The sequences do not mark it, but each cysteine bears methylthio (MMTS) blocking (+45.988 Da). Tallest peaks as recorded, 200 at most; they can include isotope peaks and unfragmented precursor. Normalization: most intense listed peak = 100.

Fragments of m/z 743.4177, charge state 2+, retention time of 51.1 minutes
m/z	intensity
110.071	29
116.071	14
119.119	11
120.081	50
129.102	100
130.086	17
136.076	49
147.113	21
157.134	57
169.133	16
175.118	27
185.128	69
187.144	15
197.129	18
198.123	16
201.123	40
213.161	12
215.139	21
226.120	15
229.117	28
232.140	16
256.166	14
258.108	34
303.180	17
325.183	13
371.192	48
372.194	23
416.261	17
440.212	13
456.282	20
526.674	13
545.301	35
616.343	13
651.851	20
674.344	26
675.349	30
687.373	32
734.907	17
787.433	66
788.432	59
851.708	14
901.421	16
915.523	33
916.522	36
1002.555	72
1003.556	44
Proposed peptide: LAADLSKLEEIAGR
Assignment confidence: 99%
Intensity explained: 57%
From protein: arginine kinase (LOC103508767, A0A3Q0J1H2)
Residues: 320-333
Precursor neutral mass: 1484.821 Da
Peak assignments: 1002.56: y9 | 185.13: b2 | 787.43: y7 | 788.43: y7 13C | 157.13: a2 | 371.19: b4 | 1003.56: y9 13C | 201.12: int. LS | 916.52: y8 13C | 545.30: y5 | 258.11: int. AAD | 915.52: y8 | 229.12: int. DL | 175.12: y1 | 674.34: y6 | 372.19: b4 13C | 416.26: y4 | 303.18: y3 | 734.91: p-NH3 2+ | 232.14: y2 | 256.17: b3

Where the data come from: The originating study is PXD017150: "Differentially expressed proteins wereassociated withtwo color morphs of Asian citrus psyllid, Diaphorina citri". The sample is from Diaphorina citri. The study compares protein profiles of blue and non-blue (gray and yellow) color morphs of the Asian citrus psyllid, which differ in flight capacity and in how efficiently they transmit the Huanglongbing-associated bacterium. It also asks how infection with that bacterium changes the abundance of immunity-related proteins in each morph. The protease used was trypsin. The mass spectrometer used for acquisition was Q Exactive.